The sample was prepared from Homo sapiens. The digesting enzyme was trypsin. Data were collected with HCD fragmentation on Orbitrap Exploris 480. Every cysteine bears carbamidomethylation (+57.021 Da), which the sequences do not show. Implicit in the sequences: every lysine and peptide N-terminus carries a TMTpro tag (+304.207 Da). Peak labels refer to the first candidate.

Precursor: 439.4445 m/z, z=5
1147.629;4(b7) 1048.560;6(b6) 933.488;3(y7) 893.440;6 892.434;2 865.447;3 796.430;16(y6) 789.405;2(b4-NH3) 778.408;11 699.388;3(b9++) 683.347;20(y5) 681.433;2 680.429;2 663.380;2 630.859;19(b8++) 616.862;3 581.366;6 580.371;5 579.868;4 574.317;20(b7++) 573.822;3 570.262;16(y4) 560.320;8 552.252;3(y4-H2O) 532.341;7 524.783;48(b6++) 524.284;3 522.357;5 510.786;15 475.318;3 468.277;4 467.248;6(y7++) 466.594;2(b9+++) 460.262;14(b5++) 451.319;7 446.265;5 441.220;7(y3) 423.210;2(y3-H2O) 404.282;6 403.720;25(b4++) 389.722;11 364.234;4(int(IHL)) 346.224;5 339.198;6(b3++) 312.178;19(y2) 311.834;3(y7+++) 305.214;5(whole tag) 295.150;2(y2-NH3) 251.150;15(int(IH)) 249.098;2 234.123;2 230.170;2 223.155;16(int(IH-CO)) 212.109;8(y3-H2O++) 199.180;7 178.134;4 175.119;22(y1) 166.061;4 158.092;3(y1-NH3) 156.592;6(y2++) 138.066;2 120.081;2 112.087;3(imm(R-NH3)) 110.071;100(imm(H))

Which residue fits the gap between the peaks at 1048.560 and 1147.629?
Observed 99.069, residue mass 99.068, matched to valine (V).

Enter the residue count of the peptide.
Length: 15 residues.

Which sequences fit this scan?
TRDELEVIHLIEEHR 99%